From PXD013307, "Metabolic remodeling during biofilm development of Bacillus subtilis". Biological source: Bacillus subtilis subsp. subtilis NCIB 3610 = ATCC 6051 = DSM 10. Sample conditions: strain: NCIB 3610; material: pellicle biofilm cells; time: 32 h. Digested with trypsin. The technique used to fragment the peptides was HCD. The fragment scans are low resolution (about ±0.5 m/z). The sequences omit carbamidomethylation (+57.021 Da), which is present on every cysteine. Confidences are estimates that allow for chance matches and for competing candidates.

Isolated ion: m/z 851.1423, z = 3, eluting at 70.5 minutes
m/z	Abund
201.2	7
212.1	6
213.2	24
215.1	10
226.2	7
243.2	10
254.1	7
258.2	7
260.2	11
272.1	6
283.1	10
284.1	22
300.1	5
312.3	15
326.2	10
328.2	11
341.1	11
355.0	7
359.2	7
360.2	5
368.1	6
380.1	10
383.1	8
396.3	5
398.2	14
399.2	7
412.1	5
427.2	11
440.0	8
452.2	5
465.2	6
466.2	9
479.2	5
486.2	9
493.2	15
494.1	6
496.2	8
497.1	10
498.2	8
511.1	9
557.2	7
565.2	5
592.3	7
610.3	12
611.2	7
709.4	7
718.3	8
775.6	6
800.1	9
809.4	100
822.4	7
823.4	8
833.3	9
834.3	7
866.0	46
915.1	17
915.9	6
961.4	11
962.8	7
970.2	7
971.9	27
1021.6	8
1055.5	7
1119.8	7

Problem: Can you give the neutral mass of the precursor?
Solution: Neutral mass = 3 × (m/z − 1.00728) = 2550.405 Da.

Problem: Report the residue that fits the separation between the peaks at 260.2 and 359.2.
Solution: Here the gap is 99.0, a match for valine (V) with its residue mass of 99.1.

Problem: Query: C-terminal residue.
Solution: Lysine (K)

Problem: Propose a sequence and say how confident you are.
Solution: IGGPADVLVIPSSVDAVKDIMDVIK, secure

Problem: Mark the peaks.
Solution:
  243.2 y2-NH3
  260.2 y2
  341.1 y3-H2O
  359.2 y3
  396.3 b5
  493.2 b6-H2O
  494.1 b6-H2O M+1
  511.1 b6
  592.3 b7-H2O
  610.3 b7
  718.3 y6
  809.4 y15++
  822.4 b9
  833.3 y7
  866.0 y16++
  915.1 y17++
  961.4 y8
  971.9 y18++

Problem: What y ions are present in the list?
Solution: y2, y3, y6, y7, y8, y15, y16, y17 and y18.

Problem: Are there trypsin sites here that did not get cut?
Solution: The peptide has 1, after K18.